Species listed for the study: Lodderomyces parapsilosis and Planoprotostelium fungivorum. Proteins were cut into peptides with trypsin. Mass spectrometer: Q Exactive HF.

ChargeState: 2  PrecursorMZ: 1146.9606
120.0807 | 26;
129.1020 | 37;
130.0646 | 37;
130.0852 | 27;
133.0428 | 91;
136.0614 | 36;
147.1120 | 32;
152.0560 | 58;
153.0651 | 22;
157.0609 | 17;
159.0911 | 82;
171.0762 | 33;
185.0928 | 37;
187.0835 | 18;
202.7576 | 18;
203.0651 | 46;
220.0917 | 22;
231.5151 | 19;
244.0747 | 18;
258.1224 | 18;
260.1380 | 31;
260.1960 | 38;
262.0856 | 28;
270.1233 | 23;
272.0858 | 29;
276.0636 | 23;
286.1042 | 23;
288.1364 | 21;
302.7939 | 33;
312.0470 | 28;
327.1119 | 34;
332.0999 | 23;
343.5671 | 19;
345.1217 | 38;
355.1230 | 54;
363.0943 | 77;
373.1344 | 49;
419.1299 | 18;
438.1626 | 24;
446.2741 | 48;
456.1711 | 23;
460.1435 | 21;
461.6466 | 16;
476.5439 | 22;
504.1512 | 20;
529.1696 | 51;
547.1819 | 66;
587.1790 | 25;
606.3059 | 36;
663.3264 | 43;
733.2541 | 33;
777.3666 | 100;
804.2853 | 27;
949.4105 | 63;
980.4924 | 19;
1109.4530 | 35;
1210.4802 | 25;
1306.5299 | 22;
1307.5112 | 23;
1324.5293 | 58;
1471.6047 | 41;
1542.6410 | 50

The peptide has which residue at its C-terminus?
It is lysine (K).

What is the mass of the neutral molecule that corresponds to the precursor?
It comes to 2291.907 Da, via (m/z − 1.00728) × 2.

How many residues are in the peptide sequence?
Its length is 19 residues.

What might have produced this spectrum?
SDC(+57.02)TTWAFNTC(+57.02)GDNGC(+57.02)WLK, probability 99%

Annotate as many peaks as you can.
120.0807 [imm. F] | 129.1020 [y1-H2O] | 130.0852 [y1-NH3] | 133.0428 [imm. C(cam)] | 147.1120 [y1] | 159.0911 [imm. W] | 203.0651 [b2] | 244.0747 [internal C(+57.02)T-H2O] | 258.1224 [internal WA] | 260.1960 [y2] | 262.0856 [internal C(+57.02)T] | 276.0636 [internal DC(+57.02)] | 332.0999 [internal NGC(+57.02)] | 363.0943 [b3] | 446.2741 [y3] | 547.1819 [b5-H2O] | 606.3059 [y4] | 663.3264 [y5] | 733.2541 [b6-H2O] | 777.3666 [y6] | 804.2853 [b7-H2O] | 949.4105 [y8] | 1109.4530 [y9] | 1210.4802 [y10] | 1306.5299 [y11-H2O] | 1307.5112 [y11-NH3] | 1324.5293 [y11] | 1471.6047 [y12] | 1542.6410 [y13]

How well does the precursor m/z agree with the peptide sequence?
By calculation the m/z is 1146.9590, which means an error of +1.4 ppm.

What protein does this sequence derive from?
MAP/microtubule affinity-regulating kinase 3-like (PROFUN_04510, A0A2P6NBF0, Planoprotostelium fungivorum), residues 1086 to 1104 (shared; other genes: 1).